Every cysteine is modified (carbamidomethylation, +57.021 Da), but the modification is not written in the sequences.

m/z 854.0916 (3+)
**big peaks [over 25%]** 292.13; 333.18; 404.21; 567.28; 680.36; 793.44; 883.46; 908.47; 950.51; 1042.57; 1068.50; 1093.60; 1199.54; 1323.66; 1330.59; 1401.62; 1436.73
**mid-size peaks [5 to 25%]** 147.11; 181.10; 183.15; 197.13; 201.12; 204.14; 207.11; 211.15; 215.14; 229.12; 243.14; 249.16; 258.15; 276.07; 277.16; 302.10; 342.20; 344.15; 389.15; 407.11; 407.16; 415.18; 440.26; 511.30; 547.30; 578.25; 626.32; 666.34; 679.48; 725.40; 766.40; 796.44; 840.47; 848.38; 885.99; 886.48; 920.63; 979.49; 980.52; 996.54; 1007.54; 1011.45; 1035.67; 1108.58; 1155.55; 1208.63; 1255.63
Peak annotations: 1093.60 -> y11; 883.46 -> y9; 1323.66 -> y13; 1436.73 -> y14; 1208.63 -> y12; 407.16 -> int. YQD; 626.32 -> y6; 147.11 -> y1; 796.44 -> y8; 511.30 -> y5; 725.40 -> y7; 1011.45 -> b9; 302.10 -> int. DAD; 342.20 -> int. ILD; 996.54 -> y10; 848.38 -> b8; 440.26 -> y4; 766.40 -> y15-H2O++; 547.30 -> y11++; 344.15 -> int. LDD; 258.15 -> int. SAV; 204.14 -> y2
Proposed peptide: AAYQDADIYILDDPLSAVDAHVGK
Confidence: confident
Modifications: none; Elemental formula: C114H174N28O39; Error: +1.4 ppm; Bond coverage: 15 of 23; Observed mass: 2559.253 Da; Residues whose order the peaks leave open: A1-I8, H21-V22

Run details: Organism: Rattus norvegicus. Conditions of this sample: strain: Sprague-Dawley; material: liver; treatment: none (standard diet alone); dose: 0 mg/kg body weight; medium: standard diet; time: 12 weeks. The digesting enzyme was trypsin. The measurements used Q Exactive as the mass spectrometer and HCD for fragmentation.